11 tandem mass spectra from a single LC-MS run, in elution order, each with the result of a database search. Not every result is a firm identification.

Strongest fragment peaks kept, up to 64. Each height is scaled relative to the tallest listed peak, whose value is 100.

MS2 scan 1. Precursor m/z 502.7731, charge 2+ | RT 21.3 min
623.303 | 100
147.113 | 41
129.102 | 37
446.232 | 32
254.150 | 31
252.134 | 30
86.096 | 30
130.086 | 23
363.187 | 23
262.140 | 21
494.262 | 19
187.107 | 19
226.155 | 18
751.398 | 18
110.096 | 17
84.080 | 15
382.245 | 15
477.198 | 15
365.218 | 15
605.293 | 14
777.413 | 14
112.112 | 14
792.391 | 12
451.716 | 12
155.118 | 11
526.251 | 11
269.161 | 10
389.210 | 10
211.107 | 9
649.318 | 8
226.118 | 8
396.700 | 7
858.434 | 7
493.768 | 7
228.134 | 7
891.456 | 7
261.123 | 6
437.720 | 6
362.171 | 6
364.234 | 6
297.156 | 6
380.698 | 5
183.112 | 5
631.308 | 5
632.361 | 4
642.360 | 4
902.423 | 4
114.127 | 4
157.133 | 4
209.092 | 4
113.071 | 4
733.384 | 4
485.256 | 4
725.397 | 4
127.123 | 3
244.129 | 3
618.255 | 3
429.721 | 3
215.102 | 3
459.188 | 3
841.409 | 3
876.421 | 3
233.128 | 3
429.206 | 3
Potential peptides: unassigned

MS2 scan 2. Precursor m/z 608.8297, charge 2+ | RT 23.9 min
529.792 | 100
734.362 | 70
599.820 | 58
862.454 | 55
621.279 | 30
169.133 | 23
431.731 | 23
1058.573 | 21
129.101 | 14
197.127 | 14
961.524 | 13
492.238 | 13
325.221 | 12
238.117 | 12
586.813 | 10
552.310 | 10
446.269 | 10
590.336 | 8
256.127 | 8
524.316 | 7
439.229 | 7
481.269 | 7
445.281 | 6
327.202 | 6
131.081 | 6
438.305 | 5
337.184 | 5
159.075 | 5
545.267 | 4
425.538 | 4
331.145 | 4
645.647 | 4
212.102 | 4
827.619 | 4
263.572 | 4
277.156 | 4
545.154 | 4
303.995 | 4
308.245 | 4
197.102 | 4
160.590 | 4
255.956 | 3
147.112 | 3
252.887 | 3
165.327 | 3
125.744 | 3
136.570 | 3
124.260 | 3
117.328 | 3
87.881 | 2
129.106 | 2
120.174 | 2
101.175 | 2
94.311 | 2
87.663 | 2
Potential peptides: {"GTPVKIESE(+14.02)SR": "85%", "something unlisted": "15%"}
Fragment ions:
529.792 | 100 y9^2
734.362 | 70 y6
599.820 | 58 precursor-18^2
862.454 | 55 y7
621.279 | 30 y5
169.133 | 23 int. PV-28
431.731 | 23 y7^2
1058.573 | 21 y9
129.101 | 14 ?
197.127 | 14 int. PV
961.524 | 13 y8
492.238 | 13 y4
325.221 | 12 int. PVK
238.117 | 12 b3-18
586.813 | 10 ?
552.310 | 10 ?
446.269 | 10 ?
590.336 | 8 ?
256.127 | 8 b3
524.316 | 7 ?
439.229 | 7 ?
481.269 | 7 y8^2
445.281 | 6 ?
327.202 | 6 ?
131.081 | 6 a2
438.305 | 5 int. PVKI
337.184 | 5 b4-18
159.075 | 5 b2
545.267 | 4 ?
425.538 | 4 ?
331.145 | 4 ?
645.647 | 4 ?
212.102 | 4 ?
827.619 | 4 ?
263.572 | 4 ?
277.156 | 4 ?
545.154 | 4 ?
303.995 | 4 ?
308.245 | 4 ?
197.102 | 4 ?
160.590 | 4 ?
255.956 | 3 ?
147.112 | 3 ?
252.887 | 3 ?
165.327 | 3 ?
125.744 | 3 ?
136.570 | 3 ?
124.260 | 3 ?
117.328 | 3 ?
87.881 | 2 ?
129.106 | 2 ?
120.174 | 2 ?
101.175 | 2 ?
94.311 | 2 ?
87.663 | 2 ?

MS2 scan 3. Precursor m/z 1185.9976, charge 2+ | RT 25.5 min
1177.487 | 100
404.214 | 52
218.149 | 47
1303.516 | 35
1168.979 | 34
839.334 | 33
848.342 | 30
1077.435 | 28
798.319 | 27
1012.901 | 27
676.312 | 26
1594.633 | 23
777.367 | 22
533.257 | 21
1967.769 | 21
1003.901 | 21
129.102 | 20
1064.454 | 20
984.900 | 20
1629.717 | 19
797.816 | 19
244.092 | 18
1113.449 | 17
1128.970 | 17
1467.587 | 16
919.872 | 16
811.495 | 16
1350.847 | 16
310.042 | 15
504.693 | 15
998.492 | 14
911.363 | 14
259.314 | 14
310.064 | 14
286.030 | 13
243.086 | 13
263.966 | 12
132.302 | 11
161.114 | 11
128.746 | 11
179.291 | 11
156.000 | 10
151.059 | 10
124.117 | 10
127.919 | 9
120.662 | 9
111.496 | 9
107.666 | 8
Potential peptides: {"NESC(+57.02)GGHFREEYQTE(+14.02)EGEAK": "90%"}
Fragment ions:
1177.487 | 100 precursor-17^2
404.214 | 52 y4
218.149 | 47 y2
1303.516 | 35 b11
1168.979 | 34 ?
839.334 | 33 b14-18^2
848.342 | 30 b14^2
1077.435 | 28 b18^2
798.319 | 27 b13^2+i
1012.901 | 27 b17^2
676.312 | 26 y6
1594.633 | 23 b13
777.367 | 22 y7
533.257 | 21 y5
1967.769 | 21 b16
1003.901 | 21 b17-18^2
129.102 | 20 y1-18
1064.454 | 20 y18^2
984.900 | 20 ?
1629.717 | 19 y13
797.816 | 19 b13^2
244.092 | 18 b2
1113.449 | 17 ?
1128.970 | 17 y19^2
1467.587 | 16 ?
919.872 | 16 b15^2
811.495 | 16 ?
1350.847 | 16 ?
310.042 | 15 ?
504.693 | 15 ?
998.492 | 14 ?
911.363 | 14 b15-17^2
259.314 | 14 ?
310.064 | 14 ?
286.030 | 13 ?
243.086 | 13 ?
263.966 | 12 ?
132.302 | 11 ?
161.114 | 11 ?
128.746 | 11 ?
179.291 | 11 ?
156.000 | 10 ?
151.059 | 10 ?
124.117 | 10 ?
127.919 | 9 ?
120.662 | 9 ?
111.496 | 9 ?
107.666 | 8 ?

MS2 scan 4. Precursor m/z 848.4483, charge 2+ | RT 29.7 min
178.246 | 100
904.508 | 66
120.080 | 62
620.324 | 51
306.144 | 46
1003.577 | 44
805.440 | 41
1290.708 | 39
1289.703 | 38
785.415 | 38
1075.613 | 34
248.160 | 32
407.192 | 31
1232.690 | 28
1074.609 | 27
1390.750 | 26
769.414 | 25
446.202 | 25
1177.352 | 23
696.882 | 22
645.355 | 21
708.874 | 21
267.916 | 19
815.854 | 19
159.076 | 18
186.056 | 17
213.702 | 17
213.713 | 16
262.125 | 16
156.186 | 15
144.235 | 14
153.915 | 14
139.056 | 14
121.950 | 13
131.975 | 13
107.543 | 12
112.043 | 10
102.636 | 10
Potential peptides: {"SAFTGSAAVVK(+57.02)SGDITK": "75%", "something unlisted": "25%"}
Fragment ions:
178.246 | 100 ?
904.508 | 66 y8
120.080 | 62 F immonium
620.324 | 51 y6
306.144 | 46 b3
1003.577 | 44 y9
805.440 | 41 y7
1290.708 | 39 y13+i
1289.703 | 38 y13
785.415 | 38 ?
1075.613 | 34 y10+i
248.160 | 32 y2
407.192 | 31 b4
1232.690 | 28 y12
1074.609 | 27 y10
1390.750 | 26 y14
769.414 | 25 y15^2
446.202 | 25 b5-18
1177.352 | 23 ?
696.882 | 22 ?
645.355 | 21 y13^2
708.874 | 21 ?
267.916 | 19 ?
815.854 | 19 ?
159.076 | 18 b2
186.056 | 17 ?
213.702 | 17 ?
213.713 | 16 ?
262.125 | 16 ?
156.186 | 15 ?
144.235 | 14 ?
153.915 | 14 ?
139.056 | 14 ?
121.950 | 13 ?
131.975 | 13 ?
107.543 | 12 ?
112.043 | 10 ?
102.636 | 10 ?

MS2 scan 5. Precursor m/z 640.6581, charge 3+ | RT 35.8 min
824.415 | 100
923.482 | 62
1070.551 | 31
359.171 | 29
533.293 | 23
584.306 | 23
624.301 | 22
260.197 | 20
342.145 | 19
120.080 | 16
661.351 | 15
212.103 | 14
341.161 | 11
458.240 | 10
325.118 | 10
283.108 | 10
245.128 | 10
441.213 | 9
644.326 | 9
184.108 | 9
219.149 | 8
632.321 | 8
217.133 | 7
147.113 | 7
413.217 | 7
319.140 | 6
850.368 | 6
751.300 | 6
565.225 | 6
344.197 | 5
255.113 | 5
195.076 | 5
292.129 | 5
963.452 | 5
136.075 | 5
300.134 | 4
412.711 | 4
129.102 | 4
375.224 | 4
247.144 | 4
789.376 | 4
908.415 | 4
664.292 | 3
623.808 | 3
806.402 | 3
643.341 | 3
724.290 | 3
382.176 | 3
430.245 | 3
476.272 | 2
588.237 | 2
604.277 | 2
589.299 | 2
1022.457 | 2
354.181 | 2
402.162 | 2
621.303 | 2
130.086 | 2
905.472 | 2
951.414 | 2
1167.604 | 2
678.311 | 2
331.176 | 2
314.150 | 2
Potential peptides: {"HAQE(+14.02)EDINFLTLHNPK": "15%", "HAQEE(+14.02)DINFLTLHNPK": "15%", "something unlisted": "70%"}
The site of the modification is ambiguous.
Fragment ions under the best match:
824.415 | 100 ?
923.482 | 62 ?
1070.551 | 31 ?
359.171 | 29 ?
533.293 | 23 y9-18^2
584.306 | 23 ?
624.301 | 22 ?
260.197 | 20 ?
342.145 | 19 ?
120.080 | 16 F immonium
661.351 | 15 ?
212.103 | 14 ?
341.161 | 11 ?
458.240 | 10 ?
325.118 | 10 ?
283.108 | 10 ?
245.128 | 10 ?
441.213 | 9 ?
644.326 | 9 ?
184.108 | 9 ?
219.149 | 8 ?
632.321 | 8 ?
217.133 | 7 ?
147.113 | 7 y1
413.217 | 7 ?
319.140 | 6 ?
850.368 | 6 ?
751.300 | 6 ?
565.225 | 6 ?
344.197 | 5 ?
255.113 | 5 ?
195.076 | 5 ?
292.129 | 5 ?
963.452 | 5 ?
136.075 | 5 ?
300.134 | 4 ?
412.711 | 4 ?
129.102 | 4 y1-18
375.224 | 4 ?
247.144 | 4 ?
789.376 | 4 ?
908.415 | 4 ?
664.292 | 3 ?
623.808 | 3 ?
806.402 | 3 ?
643.341 | 3 ?
724.290 | 3 b6
382.176 | 3 ?
430.245 | 3 ?
476.272 | 2 y8-18^2
588.237 | 2 ?
604.277 | 2 ?
589.299 | 2 ?
1022.457 | 2 ?
354.181 | 2 ?
402.162 | 2 ?
621.303 | 2 ?
130.086 | 2 y1-17
905.472 | 2 ?
951.414 | 2 b8
1167.604 | 2 ?
678.311 | 2 ?
331.176 | 2 ?
314.150 | 2 ?

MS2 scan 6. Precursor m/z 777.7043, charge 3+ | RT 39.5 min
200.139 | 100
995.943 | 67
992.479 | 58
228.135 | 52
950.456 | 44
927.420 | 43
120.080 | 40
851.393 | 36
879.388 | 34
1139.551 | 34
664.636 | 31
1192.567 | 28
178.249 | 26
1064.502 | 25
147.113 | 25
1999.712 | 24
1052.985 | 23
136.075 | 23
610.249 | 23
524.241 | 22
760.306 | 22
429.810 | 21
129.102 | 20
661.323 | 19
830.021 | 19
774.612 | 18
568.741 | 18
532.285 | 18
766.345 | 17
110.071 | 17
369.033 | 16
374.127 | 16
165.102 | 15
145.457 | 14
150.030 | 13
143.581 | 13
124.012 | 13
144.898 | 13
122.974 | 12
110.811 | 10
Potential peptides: {"NIIHEDEVNQFLW(+31.99)ENRDK": "90%"}
Fragment ions:
200.139 | 100 a2
995.943 | 67 y15^2
992.479 | 58 y7
228.135 | 52 b2
950.456 | 44 b8
927.420 | 43 y14^2
120.080 | 40 F immonium
851.393 | 36 b7
879.388 | 34 y6
1139.551 | 34 y8
664.636 | 31 ?
1192.567 | 28 b10
178.249 | 26 ?
1064.502 | 25 b9
147.113 | 25 y1
1999.712 | 24 ?
1052.985 | 23 ?
136.075 | 23 ?
610.249 | 23 ?
524.241 | 22 b9-17^2
760.306 | 22 ?
429.810 | 21 ?
129.102 | 20 y1-18
661.323 | 19 y5
830.021 | 19 ?
774.612 | 18 ?
568.741 | 18 ?
532.285 | 18 y4
766.345 | 17 ?
110.071 | 17 H immonium
369.033 | 16 ?
374.127 | 16 ?
165.102 | 15 ?
145.457 | 14 ?
150.030 | 13 ?
143.581 | 13 ?
124.012 | 13 ?
144.898 | 13 ?
122.974 | 12 ?
110.811 | 10 ?

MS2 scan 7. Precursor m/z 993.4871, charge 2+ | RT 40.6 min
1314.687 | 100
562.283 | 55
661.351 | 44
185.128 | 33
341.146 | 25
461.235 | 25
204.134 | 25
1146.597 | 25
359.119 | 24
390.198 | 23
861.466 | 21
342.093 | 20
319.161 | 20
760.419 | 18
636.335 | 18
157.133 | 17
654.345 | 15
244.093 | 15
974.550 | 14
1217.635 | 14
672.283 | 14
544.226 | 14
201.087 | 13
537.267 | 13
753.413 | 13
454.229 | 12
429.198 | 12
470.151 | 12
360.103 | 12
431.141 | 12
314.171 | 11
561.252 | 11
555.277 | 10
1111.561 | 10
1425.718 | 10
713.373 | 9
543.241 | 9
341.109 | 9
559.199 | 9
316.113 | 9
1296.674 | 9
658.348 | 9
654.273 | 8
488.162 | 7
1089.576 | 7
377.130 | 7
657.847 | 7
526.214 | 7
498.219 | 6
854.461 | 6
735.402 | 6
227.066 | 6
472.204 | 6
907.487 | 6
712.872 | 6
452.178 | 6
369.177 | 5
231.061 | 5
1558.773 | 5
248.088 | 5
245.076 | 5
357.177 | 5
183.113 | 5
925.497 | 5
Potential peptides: {"LAEN(+0.98)DQPAGDLTVVTAADGK": "95%"}
Fragment ions:
1314.687 | 100 y14
562.283 | 55 y6
661.351 | 44 y7
185.128 | 33 b2
341.146 | 25 int. DQP
461.235 | 25 y5
204.134 | 25 y2
1146.597 | 25 y12
359.119 | 24 int. N(+0.98)DQ
390.198 | 23 y4
861.466 | 21 y9
342.093 | 20 int. EN(+0.98)D-18
319.161 | 20 y3
760.419 | 18 y8
636.335 | 18 ?
157.133 | 17 a2
654.345 | 15 ?
244.093 | 15 int. DQ
974.550 | 14 y10
1217.635 | 14 y13
672.283 | 14 b6
544.226 | 14 b5
201.087 | 13 int. AE
537.267 | 13 ?
753.413 | 13 ?
454.229 | 12 int. PAGDL
429.198 | 12 b4
470.151 | 12 ?
360.103 | 12 int. EN(+0.98)D
431.141 | 12 int. AEN(+0.98)D
314.171 | 11 b3
561.252 | 11 ?
555.277 | 10 int. PAGDLT
1111.561 | 10 ?
1425.718 | 10 y15-17
713.373 | 9 y15-18^2+i
543.241 | 9 ?
341.109 | 9 ?
559.199 | 9 ?
316.113 | 9 int. AEN(+0.98)
1296.674 | 9 y14-18
658.348 | 9 y14^2+i
654.273 | 8 b6-18
488.162 | 7 int. EN(+0.98)DQ
1089.576 | 7 y11
377.130 | 7 ?
657.847 | 7 y14^2
526.214 | 7 b5-18
498.219 | 6 ?
854.461 | 6 ?
735.402 | 6 ?
227.066 | 6 int. EN(+0.98)-18
472.204 | 6 ?
907.487 | 6 ?
712.872 | 6 y15-18^2
452.178 | 6 ?
369.177 | 5 ?
231.061 | 5 int. N(+0.98)D
1558.773 | 5 ?
248.088 | 5 ?
245.076 | 5 int. EN(+0.98)
357.177 | 5 int. AGDL
183.113 | 5 ?
925.497 | 5 ?

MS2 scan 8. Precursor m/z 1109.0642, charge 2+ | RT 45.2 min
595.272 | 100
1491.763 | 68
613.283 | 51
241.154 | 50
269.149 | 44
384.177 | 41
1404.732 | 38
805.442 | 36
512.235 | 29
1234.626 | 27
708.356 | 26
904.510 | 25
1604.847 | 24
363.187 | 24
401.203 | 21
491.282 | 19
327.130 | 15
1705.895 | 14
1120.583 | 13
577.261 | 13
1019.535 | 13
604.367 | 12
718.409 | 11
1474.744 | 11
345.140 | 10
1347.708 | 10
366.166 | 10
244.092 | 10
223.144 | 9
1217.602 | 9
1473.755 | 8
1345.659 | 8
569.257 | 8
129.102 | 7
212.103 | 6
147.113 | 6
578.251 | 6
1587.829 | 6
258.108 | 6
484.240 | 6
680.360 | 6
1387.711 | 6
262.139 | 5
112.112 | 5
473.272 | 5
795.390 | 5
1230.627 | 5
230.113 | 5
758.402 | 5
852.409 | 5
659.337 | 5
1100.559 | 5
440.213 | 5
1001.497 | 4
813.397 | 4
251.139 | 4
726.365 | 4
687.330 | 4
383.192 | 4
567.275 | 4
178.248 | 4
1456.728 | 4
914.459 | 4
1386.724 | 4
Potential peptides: {"(+26.02)-ELDQTISGLNTDVSNLKTDK": "90%"}
Fragment ions:
595.272 | 100 b5-18
1491.763 | 68 y14
613.283 | 51 b5
241.154 | 50 a2
269.149 | 44 b2
384.177 | 41 b3
1404.732 | 38 y13
805.442 | 36 y7
512.235 | 29 b4
1234.626 | 27 y11
708.356 | 26 b6-18
904.510 | 25 y8
1604.847 | 24 y15
363.187 | 24 y3
401.203 | 21 ?
491.282 | 19 y4
327.130 | 15 int. DQT-18
1705.895 | 14 y16
1120.583 | 13 y10
577.261 | 13 ?
1019.535 | 13 y9
604.367 | 12 y5
718.409 | 11 y6
1474.744 | 11 y14-17
345.140 | 10 int. DQT
1347.708 | 10 y12
366.166 | 10 b3-18
244.092 | 10 int. DQ
223.144 | 9 ?
1217.602 | 9 y11-17
1473.755 | 8 y14-18
1345.659 | 8 ?
569.257 | 8 ?
129.102 | 7 y1-18
212.103 | 6 int. QT-18
147.113 | 6 y1
578.251 | 6 ?
1587.829 | 6 y15-17
258.108 | 6 ?
484.240 | 6 a4
680.360 | 6 ?
1387.711 | 6 y13-17
262.139 | 5 y2
112.112 | 5 ?
473.272 | 5 y4-18
795.390 | 5 b7-18
1230.627 | 5 ?
230.113 | 5 int. QT
758.402 | 5 ?
852.409 | 5 b8-18
659.337 | 5 ?
1100.559 | 5 precursor-17^2
440.213 | 5 ?
1001.497 | 4 ?
813.397 | 4 b7
251.139 | 4 b2-18
726.365 | 4 b6
687.330 | 4 ?
383.192 | 4 ?
567.275 | 4 ?
178.248 | 4 ?
1456.728 | 4 ?
914.459 | 4 ?
1386.724 | 4 y13-18

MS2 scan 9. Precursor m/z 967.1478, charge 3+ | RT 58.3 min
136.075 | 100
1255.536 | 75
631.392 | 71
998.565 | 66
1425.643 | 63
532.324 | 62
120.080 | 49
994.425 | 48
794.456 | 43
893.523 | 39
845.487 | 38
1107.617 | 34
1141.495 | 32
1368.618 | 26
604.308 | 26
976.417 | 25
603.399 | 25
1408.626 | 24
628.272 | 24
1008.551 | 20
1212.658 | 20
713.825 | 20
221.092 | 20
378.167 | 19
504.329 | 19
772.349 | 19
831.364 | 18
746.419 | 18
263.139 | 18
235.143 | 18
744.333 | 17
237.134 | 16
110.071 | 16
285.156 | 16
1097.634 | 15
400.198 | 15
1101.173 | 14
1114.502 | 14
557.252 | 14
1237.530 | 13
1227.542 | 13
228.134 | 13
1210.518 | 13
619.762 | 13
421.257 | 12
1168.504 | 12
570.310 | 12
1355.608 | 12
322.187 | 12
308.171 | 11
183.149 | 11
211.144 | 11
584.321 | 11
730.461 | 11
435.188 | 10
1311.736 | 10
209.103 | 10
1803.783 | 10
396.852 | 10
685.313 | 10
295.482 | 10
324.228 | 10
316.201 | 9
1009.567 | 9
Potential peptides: {"SGTVFHDSYFNLGYVDVPLLAHVYVS": "90%"}
Fragment ions:
136.075 | 100 Y immonium
1255.536 | 75 b11
631.392 | 71 int. PLLAHV
998.565 | 66 y9
1425.643 | 63 b13
532.324 | 62 int. PLLAH
120.080 | 49 F immonium
994.425 | 48 b9
794.456 | 43 ?
893.523 | 39 ?
845.487 | 38 ?
1107.617 | 34 ?
1141.495 | 32 b10
1368.618 | 26 b12
604.308 | 26 y5
976.417 | 25 b9-18
603.399 | 25 ?
1408.626 | 24 b13-17
628.272 | 24 b11^2
1008.551 | 20 ?
1212.658 | 20 y11
713.825 | 20 ?
221.092 | 20 int. GY
378.167 | 19 int. YVD
504.329 | 19 ?
772.349 | 19 ?
831.364 | 18 b8
746.419 | 18 ?
263.139 | 18 int. YV
235.143 | 18 int. YV-28
744.333 | 17 b7
237.134 | 16 int. HV
110.071 | 16 H immonium
285.156 | 16 int. NLG
1097.634 | 15 y10
400.198 | 15 int. HVY
1101.173 | 14 ?
1114.502 | 14 ?
557.252 | 14 ?
1237.530 | 13 b11-18
1227.542 | 13 a11
228.134 | 13 int. NL
1210.518 | 13 ?
619.762 | 13 b11-17^2
421.257 | 12 int. LAHV
1168.504 | 12 ?
570.310 | 12 ?
1355.608 | 12 ?
322.187 | 12 int. LAH
308.171 | 11 int. AHV
183.149 | 11 int. PL-28
211.144 | 11 int. PL
584.321 | 11 ?
730.461 | 11 ?
435.188 | 10 int. GYVD
1311.736 | 10 y12
209.103 | 10 int. AH
1803.783 | 10 ?
396.852 | 10 ?
685.313 | 10 ?
295.482 | 10 ?
324.228 | 10 int. PLL
316.201 | 9 ?
1009.567 | 9 ?

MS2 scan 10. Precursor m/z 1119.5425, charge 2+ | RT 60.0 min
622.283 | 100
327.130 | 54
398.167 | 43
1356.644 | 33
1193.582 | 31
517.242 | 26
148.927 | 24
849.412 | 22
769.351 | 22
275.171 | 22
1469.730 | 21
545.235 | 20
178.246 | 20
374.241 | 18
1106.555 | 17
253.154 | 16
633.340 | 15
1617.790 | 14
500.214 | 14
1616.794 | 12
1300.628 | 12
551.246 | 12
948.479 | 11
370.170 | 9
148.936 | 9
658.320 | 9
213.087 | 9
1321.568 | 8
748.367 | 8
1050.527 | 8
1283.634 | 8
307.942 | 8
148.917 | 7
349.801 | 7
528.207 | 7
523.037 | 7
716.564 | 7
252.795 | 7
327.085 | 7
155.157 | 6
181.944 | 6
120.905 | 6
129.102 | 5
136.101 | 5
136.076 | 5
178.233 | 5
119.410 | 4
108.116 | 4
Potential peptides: {"(-18.01)-EIPDNAFLYSSAVTDC(+57.02)VVGAK": "75%", "something unlisted": "25%"}
Fragment ions:
622.283 | 100 b6
327.130 | 54 int. PDN
398.167 | 43 int. PDNA
1356.644 | 33 y13
1193.582 | 31 y12
517.242 | 26 ?
148.927 | 24 ?
849.412 | 22 y8
769.351 | 22 b7
275.171 | 22 y3
1469.730 | 21 y14
545.235 | 20 int. PDNAF
178.246 | 20 ?
374.241 | 18 y4
1106.555 | 17 y11
253.154 | 16 ?
633.340 | 15 y6
1617.790 | 14 y15+i
500.214 | 14 ?
1616.794 | 12 y15
1300.628 | 12 ?
551.246 | 12 b5
948.479 | 11 y9
370.170 | 9 ?
148.936 | 9 ?
658.320 | 9 int. PDNAFL
213.087 | 9 int. PD
1321.568 | 8 ?
748.367 | 8 y7
1050.527 | 8 ?
1283.634 | 8 ?
307.942 | 8 ?
148.917 | 7 ?
349.801 | 7 ?
528.207 | 7 ?
523.037 | 7 ?
716.564 | 7 ?
252.795 | 7 ?
327.085 | 7 ?
155.157 | 6 ?
181.944 | 6 ?
120.905 | 6 ?
129.102 | 5 y1-18
136.101 | 5 ?
136.076 | 5 Y immonium
178.233 | 5 ?
119.410 | 4 ?
108.116 | 4 ?

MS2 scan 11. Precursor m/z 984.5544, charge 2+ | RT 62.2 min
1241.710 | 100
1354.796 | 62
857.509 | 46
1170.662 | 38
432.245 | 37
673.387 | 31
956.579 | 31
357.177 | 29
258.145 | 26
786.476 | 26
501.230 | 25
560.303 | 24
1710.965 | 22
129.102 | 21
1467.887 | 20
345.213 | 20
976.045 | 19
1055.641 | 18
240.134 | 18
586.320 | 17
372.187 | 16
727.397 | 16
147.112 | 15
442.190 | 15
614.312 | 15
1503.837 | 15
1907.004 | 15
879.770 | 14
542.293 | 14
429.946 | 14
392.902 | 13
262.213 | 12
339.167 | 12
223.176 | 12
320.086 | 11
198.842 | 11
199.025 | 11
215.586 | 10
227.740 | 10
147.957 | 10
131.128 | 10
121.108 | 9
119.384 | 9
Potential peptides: {"SK(+42.01)NELIADVVALLQSPTK": "80%", "(+42.01)-SKNELIADVVALLQSPTK": "10%"}
The site of the modification is ambiguous.
Fragment ions under the best match:
1241.710 | 100 y12
1354.796 | 62 y13
857.509 | 46 y8
1170.662 | 38 y11
432.245 | 37 y4
673.387 | 31 y6
956.579 | 31 y9
357.177 | 29 int. NEL
258.145 | 26 b2
786.476 | 26 y7
501.230 | 25 b4
560.303 | 24 y5
1710.965 | 22 y16
129.102 | 21 y1-18
1467.887 | 20 y14
345.213 | 20 y3
976.045 | 19 precursor-17^2
1055.641 | 18 y10
240.134 | 18 b2-18
586.320 | 17 a5
372.187 | 16 b3
727.397 | 16 b6
147.112 | 15 y1
442.190 | 15 ?
614.312 | 15 b5
1503.837 | 15 ?
1907.004 | 15 ?
879.770 | 14 ?
542.293 | 14 y5-18
429.946 | 14 ?
392.902 | 13 ?
262.213 | 12 ?
339.167 | 12 int. NEL-18
223.176 | 12 ?
320.086 | 11 ?
198.842 | 11 ?
199.025 | 11 ?
215.586 | 10 ?
227.740 | 10 ?
147.957 | 10 ?
131.128 | 10 ?
121.108 | 9 ?
119.384 | 9 ?

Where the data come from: Organism(s): Prevotella intermedia ATCC 25611 = DSM 20706. The protease here was trypsin. Mass spectrometer used: Orbitrap Fusion Lumos.